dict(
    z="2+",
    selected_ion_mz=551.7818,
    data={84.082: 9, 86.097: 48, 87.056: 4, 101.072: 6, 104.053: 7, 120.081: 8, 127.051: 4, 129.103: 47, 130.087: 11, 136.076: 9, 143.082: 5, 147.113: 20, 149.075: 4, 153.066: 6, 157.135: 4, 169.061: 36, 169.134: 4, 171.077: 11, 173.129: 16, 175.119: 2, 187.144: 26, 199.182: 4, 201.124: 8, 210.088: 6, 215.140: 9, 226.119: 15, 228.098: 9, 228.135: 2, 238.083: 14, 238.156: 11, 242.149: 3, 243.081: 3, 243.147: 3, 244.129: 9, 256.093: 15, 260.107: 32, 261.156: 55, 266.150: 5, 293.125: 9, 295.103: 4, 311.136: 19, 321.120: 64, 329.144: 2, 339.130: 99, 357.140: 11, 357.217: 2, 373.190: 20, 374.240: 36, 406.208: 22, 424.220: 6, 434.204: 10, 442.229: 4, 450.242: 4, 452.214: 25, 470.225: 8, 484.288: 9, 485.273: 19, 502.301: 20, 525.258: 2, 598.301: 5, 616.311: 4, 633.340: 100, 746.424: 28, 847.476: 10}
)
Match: AN[Ammonia-loss]STIMQLNK
Conf.: moderate
Explained peaks:
147.11,y1
261.16,y2
374.24,y3
502.30,y4
633.34,y5
746.42,y6
847.48,y7
169.06,b2
256.09,b3
357.14,b4
470.23,b5
129.10,y1-18
130.09,y1-17
243.15,y2-18
244.13,y2-17
357.22,y3-17
484.29,y4-18
485.27,y4-17
616.31,y5-17
238.08,b3-18
339.13,b4-18
452.21,b5-18
228.10,a3
329.14,a4
442.23,a5
187.14,int TI-28
215.14,int TI
228.14,int LN
242.15,int QL
260.11,int MQ
373.19,int IMQ
84.08,Imm-K-17
86.10,Imm-L/I
87.06,Imm-N
101.07,Imm-Q
104.05,Imm-M

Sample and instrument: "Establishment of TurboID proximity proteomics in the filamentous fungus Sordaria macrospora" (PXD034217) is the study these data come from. The material is from Sordaria macrospora. The study establishes TurboID-based proximity labeling (BioID) in the filamentous fungus Sordaria macrospora, using the STRIPAK complex interactor SCI1 as bait. Four biological replicates of a deletion strain complemented with SCI1-TurboID and four of a control strain expressing free TurboID were biotin-boosted, and biotinylated proteins were affinity-enriched and quantified label-free. Sample details: material: mycelium; medium: Sordaria Westergaard's medium with 50 nM biotin and 40 mg/L arginine; time: 4 days growth; treatment: biotin boost 10 µM, 30 min; extract: biotin affinity purification (Strep-Tactin). Protease used: trypsin. Mass spectrometer used: Q Exactive HF. Fragment peaks have been charge-reduced to 1+ wherever their charge could be determined.